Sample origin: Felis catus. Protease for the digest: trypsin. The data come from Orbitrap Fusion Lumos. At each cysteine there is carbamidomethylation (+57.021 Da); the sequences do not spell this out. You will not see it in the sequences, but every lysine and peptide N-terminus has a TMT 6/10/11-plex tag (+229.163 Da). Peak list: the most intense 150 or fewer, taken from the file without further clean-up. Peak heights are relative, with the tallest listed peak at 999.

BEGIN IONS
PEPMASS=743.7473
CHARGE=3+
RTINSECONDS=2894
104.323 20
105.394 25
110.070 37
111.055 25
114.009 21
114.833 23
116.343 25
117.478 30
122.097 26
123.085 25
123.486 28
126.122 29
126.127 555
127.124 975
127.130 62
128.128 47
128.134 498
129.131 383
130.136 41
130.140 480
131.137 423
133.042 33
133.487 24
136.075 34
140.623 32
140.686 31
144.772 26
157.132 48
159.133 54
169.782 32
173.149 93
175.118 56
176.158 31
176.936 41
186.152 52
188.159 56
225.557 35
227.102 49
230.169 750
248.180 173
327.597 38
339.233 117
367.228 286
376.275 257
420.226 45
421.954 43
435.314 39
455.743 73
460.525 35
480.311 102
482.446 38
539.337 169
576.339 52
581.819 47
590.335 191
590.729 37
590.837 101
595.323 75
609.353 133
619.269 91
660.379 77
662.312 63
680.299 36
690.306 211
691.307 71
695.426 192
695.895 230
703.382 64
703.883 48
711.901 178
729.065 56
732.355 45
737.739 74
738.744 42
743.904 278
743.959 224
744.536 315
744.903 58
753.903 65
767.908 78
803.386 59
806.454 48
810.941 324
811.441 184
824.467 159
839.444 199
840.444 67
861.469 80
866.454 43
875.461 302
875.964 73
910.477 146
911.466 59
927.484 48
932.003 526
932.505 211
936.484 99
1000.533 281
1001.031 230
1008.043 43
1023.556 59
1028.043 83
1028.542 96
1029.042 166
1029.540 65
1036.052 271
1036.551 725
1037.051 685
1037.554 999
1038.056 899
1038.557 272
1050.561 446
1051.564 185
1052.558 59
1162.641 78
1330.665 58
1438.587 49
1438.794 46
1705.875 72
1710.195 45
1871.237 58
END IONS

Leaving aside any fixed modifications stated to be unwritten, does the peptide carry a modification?
None to report.

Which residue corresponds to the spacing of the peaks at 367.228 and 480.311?
That is a gap of 113.083, so it matches leucine or isoleucine (L/I) (residue mass 113.084).

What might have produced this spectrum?
HLETEALRPEEGVYK
Match probability: 0.99

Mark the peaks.
reporter 127.124
intact tag 230.169
reporter 126.127
y14++ 932.003
reporter 128.134
reporter 130.140
y7+ 1050.561
reporter 131.137
reporter 129.131
y12++ 810.941
y13++ 875.461
b1+ 367.228
y1+ 376.275
y10++ 695.895
y14++ iso1 932.505
b5+ 839.444
y4+ 695.426
b8++ 590.335
y7+ iso1 1051.564
y12++ iso1 811.441
y2+ 539.337
y5+ 824.467
b6+ 910.477
b3+ 609.353
a1+ 339.233
b2+ 480.311
b8++ iso1 590.837
y6-NH3+ 936.484
b8-NH3+ 1162.641
b11++ 767.908
y9++ 660.379
y8-NH3++ 595.323
p-H2O+++ 737.739
b6++ 455.743
y13++ iso1 875.964
b5+ iso1 840.444
b10++ 703.382
reporter 127.130
b7+ 1023.556
y7+ iso2 1052.558
int. PE 227.102
b14++ 927.484
y5-H2O+ 806.454
b10++ iso1 703.883
reporter 128.128
b8-NH3++ 581.819
b5++ 420.226
y13-H2O++ 866.454
reporter 130.136
immonium H 110.070
immonium Y 136.075
reporter 126.122

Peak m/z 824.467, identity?
m/z 824.467 is identified as y5+, representing the last 5 residues (EGVYK), charge 1+.

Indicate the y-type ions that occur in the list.
y1, y2, y4, y5, y7, y9, y10, y12, y13 and y14.

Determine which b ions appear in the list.
b1, b2, b3, b5, b6, b7, b8, b10, b11 and b14.